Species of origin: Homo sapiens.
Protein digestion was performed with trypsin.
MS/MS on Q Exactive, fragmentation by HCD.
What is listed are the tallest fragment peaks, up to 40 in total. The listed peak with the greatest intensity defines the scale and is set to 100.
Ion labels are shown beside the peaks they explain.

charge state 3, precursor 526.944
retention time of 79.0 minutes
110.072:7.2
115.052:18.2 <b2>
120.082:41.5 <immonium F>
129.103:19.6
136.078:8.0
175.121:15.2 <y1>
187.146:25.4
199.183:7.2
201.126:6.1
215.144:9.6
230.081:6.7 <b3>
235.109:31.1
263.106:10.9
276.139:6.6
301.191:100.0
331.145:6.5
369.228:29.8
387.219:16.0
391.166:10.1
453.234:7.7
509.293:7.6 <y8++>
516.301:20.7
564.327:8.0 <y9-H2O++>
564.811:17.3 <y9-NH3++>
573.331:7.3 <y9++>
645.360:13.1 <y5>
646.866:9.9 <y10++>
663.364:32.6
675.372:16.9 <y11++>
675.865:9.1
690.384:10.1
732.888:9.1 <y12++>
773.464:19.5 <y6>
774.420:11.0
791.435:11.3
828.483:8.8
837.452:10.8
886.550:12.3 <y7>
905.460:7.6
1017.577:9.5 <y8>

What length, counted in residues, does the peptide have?
14 residues.

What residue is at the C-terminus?
R (arginine).

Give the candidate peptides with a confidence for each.
1. GGDGFQMIKDELLR [confident]